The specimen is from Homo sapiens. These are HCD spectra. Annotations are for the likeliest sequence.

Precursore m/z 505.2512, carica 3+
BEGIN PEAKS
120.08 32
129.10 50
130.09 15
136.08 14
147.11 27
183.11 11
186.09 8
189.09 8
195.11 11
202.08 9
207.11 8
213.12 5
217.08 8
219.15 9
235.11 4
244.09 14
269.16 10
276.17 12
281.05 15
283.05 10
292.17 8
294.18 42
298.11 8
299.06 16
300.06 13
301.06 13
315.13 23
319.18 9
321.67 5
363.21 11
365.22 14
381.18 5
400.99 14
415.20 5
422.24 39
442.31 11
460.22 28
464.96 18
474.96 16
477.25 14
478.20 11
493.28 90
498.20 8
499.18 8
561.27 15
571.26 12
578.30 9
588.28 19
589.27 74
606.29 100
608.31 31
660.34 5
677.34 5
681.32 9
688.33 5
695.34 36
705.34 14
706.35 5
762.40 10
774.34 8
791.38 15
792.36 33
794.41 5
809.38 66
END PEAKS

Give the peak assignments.
y_1+	147.11
y_2+	294.18
y_3+	365.22
y_3++	183.11
y_4+	422.24
y_5+	493.28
y_6+	608.31
y_7+	695.34
y_8+	809.38
b_2+	292.17
b_3+	363.21
b_4+	477.25
b_5+	606.29
y_1-H2O+	129.10
y_1-NH3+	130.09
y_2-H2O+	276.17
y_8-H2O+	791.38
y_8-NH3+	792.36
b_4-NH3+	460.22
b_5-H2O+	588.28
b_5-NH3+	589.27
b_6-NH3+	688.33
a_5+	578.30
internal AN	186.09
internal NS	202.08
internal YA-CO	207.11
internal YA	235.11
internal NE	244.09
internal ANE	315.13
internal YANE	478.20
immonium F	120.08
immonium Y	136.08

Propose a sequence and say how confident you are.
KYANEVNSDAGAFK
Reliability: firm, 99%

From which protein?
Signal recognition particle subunit SRP68 (SRP68, Q9UHB9), residues 491 to 504.